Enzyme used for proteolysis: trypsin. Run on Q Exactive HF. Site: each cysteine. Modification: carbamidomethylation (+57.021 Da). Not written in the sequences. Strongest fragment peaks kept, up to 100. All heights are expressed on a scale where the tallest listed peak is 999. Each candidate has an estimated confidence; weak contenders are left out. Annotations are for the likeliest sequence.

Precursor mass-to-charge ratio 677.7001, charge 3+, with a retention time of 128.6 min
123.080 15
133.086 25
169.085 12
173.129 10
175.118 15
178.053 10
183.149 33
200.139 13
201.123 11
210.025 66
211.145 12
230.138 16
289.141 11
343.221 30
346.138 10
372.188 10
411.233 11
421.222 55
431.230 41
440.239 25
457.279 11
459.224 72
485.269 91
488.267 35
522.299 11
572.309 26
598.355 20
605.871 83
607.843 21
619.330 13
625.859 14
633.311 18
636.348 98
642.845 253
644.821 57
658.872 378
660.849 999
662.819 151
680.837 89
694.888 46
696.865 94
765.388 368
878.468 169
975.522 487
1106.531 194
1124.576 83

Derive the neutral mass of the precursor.
It comes to 2030.078 Da, via (m/z − 1.00728) × 3.

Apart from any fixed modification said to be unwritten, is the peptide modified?
Yes, modified as follows: cyclisation to pyroglutamate on the N-terminus.

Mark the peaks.
m/z 175.12: y1 +R
m/z 522.30: y4 +YIA
m/z 636.35: y5 +N
m/z 765.39: y6 +E
m/z 878.47: y7 +I
m/z 975.52: y8 +P
m/z 488.27: y8^2+
m/z 346.14: b3 +[Gln->pyro-Glu]-QYA
m/z 459.22: b4 +L
m/z 572.31: b5 +I
m/z 619.33: y5-17
m/z 431.23: y7-17^2+
m/z 372.19: internal KADG

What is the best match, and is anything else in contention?
[Gln->pyro-Glu]-QYALIKADGIPIENYIAR 99%

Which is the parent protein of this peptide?
Betaine lipid synthase (BTA1, Q6DN05), residues 494 to 511.

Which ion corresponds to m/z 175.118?
For m/z 175.118, the assignment is y1: the last residue (R), charge 1+.

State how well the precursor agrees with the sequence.
The calculated m/z comes out at 677.7018, for an error of -2.6 ppm.

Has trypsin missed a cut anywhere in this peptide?
1; cleavage was missed after K6.